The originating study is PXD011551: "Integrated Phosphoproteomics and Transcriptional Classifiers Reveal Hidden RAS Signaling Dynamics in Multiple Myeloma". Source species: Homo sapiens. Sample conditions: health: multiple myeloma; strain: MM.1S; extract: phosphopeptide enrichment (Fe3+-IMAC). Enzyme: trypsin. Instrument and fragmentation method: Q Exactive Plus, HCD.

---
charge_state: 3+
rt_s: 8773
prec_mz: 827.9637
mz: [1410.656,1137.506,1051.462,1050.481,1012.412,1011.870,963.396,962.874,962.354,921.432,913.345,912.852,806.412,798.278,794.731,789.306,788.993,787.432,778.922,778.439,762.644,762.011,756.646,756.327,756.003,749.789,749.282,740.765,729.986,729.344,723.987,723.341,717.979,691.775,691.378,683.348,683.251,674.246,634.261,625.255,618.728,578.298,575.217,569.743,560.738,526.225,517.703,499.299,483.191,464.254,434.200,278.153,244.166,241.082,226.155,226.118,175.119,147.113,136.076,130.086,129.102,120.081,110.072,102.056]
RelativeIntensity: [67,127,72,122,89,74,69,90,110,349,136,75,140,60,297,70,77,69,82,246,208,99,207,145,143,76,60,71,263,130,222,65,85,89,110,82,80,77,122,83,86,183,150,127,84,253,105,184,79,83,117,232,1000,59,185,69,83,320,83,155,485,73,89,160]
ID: KRVDS(+79.97)DS(+79.97)DS(+79.97)DSEDDINSVMK, probability 85%; alternatively KRVDS(+79.97)DS(+79.97)DSDS(+79.97)EDDINSVMK, probability 10%
The fragments leave the site open.
Modified residues: phosphorylation on S5, phosphorylation on S7 and phosphorylation on S9 | Calculated monoisotopic mass: 2480.8693 Da | Mass error: -0.0 ppm | Bond coverage: 10 of 19 | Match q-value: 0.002 | Protein match: Nipped-B-like protein (NIPBL, Q6KC79) | Residues: 2505-2524
Peak assignments for the leading candidate:
102.056 immonium E
129.102 y1-H2O
130.086 y1-NH3
147.113 y1
278.153 y2
464.254 y4
483.191 b8-H3PO4++
499.299 b4
560.738 y10-NH3++
578.298 y5
683.348 b6-H3PO4
691.378 y6
806.412 y7
921.432 y8
1050.481 y9
1137.506 y10